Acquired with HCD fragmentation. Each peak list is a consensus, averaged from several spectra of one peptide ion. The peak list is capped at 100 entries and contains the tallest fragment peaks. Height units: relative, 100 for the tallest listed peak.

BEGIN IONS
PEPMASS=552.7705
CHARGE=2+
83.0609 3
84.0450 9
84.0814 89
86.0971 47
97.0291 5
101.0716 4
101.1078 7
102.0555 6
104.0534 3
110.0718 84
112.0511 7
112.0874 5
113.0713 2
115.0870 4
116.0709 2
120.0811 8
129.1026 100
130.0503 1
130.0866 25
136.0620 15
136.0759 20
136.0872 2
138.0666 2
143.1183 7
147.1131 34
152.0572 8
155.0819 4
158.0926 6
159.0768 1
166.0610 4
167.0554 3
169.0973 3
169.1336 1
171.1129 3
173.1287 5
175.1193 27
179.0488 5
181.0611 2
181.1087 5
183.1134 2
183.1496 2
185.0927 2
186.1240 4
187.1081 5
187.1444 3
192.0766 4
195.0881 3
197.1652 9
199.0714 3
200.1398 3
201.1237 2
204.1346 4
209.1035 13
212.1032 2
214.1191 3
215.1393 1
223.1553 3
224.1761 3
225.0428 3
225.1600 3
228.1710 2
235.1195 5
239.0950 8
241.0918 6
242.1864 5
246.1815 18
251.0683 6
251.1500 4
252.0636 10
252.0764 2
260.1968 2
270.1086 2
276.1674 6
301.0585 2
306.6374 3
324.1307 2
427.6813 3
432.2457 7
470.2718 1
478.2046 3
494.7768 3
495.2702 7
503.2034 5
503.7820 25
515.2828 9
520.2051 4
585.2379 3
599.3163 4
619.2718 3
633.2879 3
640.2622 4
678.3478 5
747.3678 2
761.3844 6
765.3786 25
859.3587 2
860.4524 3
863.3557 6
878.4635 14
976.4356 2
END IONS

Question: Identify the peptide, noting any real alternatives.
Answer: KLSYT(+79.97)GEVK (probable, 90%) or KLS(+79.97)YTGEVK (unlikely, 10%)
Same sequence; the site is what is uncertain.

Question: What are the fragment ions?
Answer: {"84.0450": "Imm-E-H2O", "84.0814": "Imm-K-NH3", "86.0971": "Imm-L/I", "101.1078": "a1", "102.0555": "Imm-E", "129.1026": "y1-H2O", "130.0866": "y1-NH3", "136.0759": "Imm-Y", "147.1131": "y1", "224.1761": "b2-H2O", "225.1600": "b2-NH3", "228.1710": "y2-H2O", "242.1864": "b2", "246.1815": "y2", "432.2457": "y4", "503.7820": "precursor-H3PO4++", "515.2828": "y5-H3PO4", "678.3478": "y6-H3PO4", "761.3844": "b7-H3PO4", "765.3786": "y7-H3PO4", "859.3587": "b7", "860.4524": "b8-H3PO4", "863.3557": "y7", "878.4635": "y8-H3PO4", "976.4356": "y8"}

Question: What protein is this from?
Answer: Transaldolase B (talB, P0A870), residues 262 to 270.

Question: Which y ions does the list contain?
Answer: y1, y2, y4, y7 and y8.

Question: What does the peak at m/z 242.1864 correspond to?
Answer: That's b2 at m/z 242.1864, in other words the first 2 residues (KL), charge 1+.

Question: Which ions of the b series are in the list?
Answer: b2 and b7.